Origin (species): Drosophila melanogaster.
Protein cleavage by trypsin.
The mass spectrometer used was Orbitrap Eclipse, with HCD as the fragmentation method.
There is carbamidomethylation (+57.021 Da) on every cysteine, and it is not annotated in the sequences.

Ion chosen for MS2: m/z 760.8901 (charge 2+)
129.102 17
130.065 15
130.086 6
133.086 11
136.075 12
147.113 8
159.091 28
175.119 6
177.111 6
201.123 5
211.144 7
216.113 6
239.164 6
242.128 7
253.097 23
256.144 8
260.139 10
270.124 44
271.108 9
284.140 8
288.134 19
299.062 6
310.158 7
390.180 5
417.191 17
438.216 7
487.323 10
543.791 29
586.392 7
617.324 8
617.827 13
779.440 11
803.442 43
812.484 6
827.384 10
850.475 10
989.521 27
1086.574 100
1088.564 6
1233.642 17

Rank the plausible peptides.
#1 WTFPWGCVGGLLK: very high

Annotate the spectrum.
147.113 y1 +K | 487.323 y5 | 586.392 y6 +V | 803.442 y8 +GC | 989.521 y9 +W | 1086.574 y10 +P | 543.791 y10^2 | 1233.642 y11 +F | 617.324 y11^2 | 288.134 b2 +WT | 129.102 y1-H2O | 130.086 y1-NH3 | 270.124 b2-H2O | 417.191 b3-H2O | 260.139 a2 | 256.144 PW-CO internal | 284.140 PW internal | 159.091 imm. W

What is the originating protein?
RE29926p (CG9265, Q8SYX3), residues 322 to 334; it is shared, with other genes numbering 1.

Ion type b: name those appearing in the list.
b2.